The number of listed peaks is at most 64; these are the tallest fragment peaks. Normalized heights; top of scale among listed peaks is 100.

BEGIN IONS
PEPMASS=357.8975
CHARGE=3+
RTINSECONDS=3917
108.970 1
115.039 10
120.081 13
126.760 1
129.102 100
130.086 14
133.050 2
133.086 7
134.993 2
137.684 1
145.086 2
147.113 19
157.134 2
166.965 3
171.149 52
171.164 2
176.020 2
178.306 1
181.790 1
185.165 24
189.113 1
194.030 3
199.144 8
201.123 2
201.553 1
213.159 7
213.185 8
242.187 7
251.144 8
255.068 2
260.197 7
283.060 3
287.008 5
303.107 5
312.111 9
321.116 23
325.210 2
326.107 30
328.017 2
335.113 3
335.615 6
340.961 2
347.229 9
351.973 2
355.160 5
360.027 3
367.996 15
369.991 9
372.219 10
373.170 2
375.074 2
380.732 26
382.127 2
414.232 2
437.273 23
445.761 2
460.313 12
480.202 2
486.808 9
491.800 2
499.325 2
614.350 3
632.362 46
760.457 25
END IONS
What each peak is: y1-18 = 129.102, a2 = 171.149, y6 = 632.362, y7(2+) = 380.732, y7 = 760.457, internal VL-28 = 185.165, y8(2+) = 437.273, y1 = 147.113, y1-17 = 130.086, y4 = 460.313, y7-17(2+) = 372.219, y9(2+) = 486.808, y3 = 347.229, b2 = 199.144, y2 = 260.197, internal VL = 213.159, y2-18 = 242.187, y6-18 = 614.350, internal LKGD = 414.232, internal GDIS = 373.170, internal IS = 201.123
First choice: VVLKGDISLK (almost certain)
Formula: C49H90N12O14; Theoretical neutral mass: 1070.6699 Da; Intensity explained: 66%; Protein match: Di-N-acetylchitobiase (Ctbs, Q8R242); Position in protein: 86-95; Precursor neutral mass: 1070.671 Da

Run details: Taxonomy: Mus musculus. The study explores proteome changes in the cerebrospinal fluid of APPPS1 transgenic mice, a model of β-amyloidosis, across age and disease. The aim is to relate cerebrospinal fluid protein changes to disease-state microglia signatures. The sample: material: cerebrospinal fluid; time: adult. Proteolytic enzyme: trypsin. Spectra from Q Exactive, fragmentation method HCD.